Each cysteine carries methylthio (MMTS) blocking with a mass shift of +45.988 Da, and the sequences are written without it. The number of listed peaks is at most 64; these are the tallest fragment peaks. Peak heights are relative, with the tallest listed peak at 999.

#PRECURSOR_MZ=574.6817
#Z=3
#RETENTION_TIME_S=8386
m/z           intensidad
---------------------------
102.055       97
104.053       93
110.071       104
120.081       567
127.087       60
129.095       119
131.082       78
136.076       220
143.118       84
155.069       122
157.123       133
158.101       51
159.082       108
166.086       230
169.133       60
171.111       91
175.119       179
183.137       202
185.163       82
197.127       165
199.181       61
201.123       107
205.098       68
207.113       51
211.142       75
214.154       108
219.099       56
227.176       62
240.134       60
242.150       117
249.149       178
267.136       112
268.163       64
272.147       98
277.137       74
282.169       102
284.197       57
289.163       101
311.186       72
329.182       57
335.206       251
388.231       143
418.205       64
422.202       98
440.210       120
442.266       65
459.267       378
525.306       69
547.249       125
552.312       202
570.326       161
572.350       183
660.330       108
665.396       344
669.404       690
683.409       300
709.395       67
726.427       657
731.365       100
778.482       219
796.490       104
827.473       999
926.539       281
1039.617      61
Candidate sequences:
1) QLGTGLLLVTGPLAVNR (secure, 99%)
Elemental formula: C77H136N22O22; Monoisotopic mass: 1721.0200 Da; Precursor error: +1.9 ppm; Bond coverage: 12 of 16; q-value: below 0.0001; Stretches of unproven order: Q1-L2, G3-L6
Peak identities:
y1	175.119
int(LL-CO)	199.181
int(VT)	201.123
int(PL)	211.142
a2	214.154
int(LL)	227.176
b2	242.150
int(GLL)	284.197
y2	289.163
int(LGTG)	329.182
y6++	335.206
y3	388.231
b5-NH3	440.210
y4	459.267
b6-H2O	552.312
b6	570.326
y5	572.350
b7-H2O	665.396
y6	669.404
b7	683.409
y7-NH3	709.395
y7	726.427
b8-H2O	778.482
b8	796.490
y8	827.473
y9	926.539
y10	1039.617

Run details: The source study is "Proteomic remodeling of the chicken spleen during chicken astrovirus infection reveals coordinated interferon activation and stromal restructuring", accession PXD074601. Source species: Gallus gallus. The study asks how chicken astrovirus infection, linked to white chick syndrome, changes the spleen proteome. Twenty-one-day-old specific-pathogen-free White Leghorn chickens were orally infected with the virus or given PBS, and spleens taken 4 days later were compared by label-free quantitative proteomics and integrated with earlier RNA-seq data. The proteins were cleaved with trypsin. Note that the instrument was Q Exactive.